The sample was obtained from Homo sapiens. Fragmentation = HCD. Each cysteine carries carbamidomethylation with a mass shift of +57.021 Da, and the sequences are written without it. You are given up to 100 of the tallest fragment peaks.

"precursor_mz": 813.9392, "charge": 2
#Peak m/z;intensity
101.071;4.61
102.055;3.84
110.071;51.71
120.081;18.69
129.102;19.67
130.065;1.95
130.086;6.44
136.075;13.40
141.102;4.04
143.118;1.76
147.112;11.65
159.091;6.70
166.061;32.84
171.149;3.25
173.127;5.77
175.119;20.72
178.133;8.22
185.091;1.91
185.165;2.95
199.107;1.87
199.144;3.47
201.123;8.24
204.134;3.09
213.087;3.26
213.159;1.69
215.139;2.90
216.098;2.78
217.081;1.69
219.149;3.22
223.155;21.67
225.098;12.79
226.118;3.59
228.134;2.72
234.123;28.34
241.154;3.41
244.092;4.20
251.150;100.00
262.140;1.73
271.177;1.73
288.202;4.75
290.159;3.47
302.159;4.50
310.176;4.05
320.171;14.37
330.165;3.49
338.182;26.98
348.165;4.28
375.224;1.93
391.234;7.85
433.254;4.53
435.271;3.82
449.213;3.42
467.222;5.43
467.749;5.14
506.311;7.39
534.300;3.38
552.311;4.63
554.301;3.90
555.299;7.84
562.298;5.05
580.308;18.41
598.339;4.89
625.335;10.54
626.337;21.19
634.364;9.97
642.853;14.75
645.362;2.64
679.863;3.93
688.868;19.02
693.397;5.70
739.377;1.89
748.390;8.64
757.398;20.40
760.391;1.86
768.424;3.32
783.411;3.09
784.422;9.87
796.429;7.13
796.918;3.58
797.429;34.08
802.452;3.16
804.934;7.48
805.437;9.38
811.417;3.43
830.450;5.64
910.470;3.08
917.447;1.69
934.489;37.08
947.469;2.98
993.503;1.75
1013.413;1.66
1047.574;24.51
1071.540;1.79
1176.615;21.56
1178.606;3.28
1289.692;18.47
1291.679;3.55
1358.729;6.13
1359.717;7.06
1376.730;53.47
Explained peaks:
175.119 → y1
288.202 → y2
435.271 → y3
506.311 → y4
634.364 → y5
797.429 → y6
934.489 → y7
467.749 → y7^2
1047.574 → y8
1176.615 → y9
1289.692 → y10
1376.730 → y11
688.868 → y11^2
757.398 → y12^2
251.150 → b2
338.182 → b3
580.308 → b5
693.397 → b6
830.450 → b7
271.177 → y2-NH3
1358.729 → y11-H2O
679.863 → y11-H2O^2
748.390 → y12-H2O^2
320.171 → b3-H2O
433.254 → b4-H2O
562.298 → b5-H2O
223.155 → a2
552.311 → a5
802.452 → a7
804.934 → precursor-H2O^2
173.127 → internal SL-CO
201.123 → internal SL
225.098 → internal HS
330.165 → internal SLE
467.222 → internal HSLE
101.071 → imm(Q)
102.055 → imm(E)
110.071 → imm(H)
120.081 → imm(F)
136.075 → imm(Y)
805.437 → precursor-H2O^2 13C
Sequences that fit:
1. LHSLELHYQAFLR	99%
Modified residues: none
Monoisotopic mass: 1625.8678 Da
Error: -2.4 ppm
Intensity explained: 67%
Backbone bonds with an ion: 12 of 12
From protein: Plectin (PLEC, Q15149)
Location: 1063-1075
Organism: Homo sapiens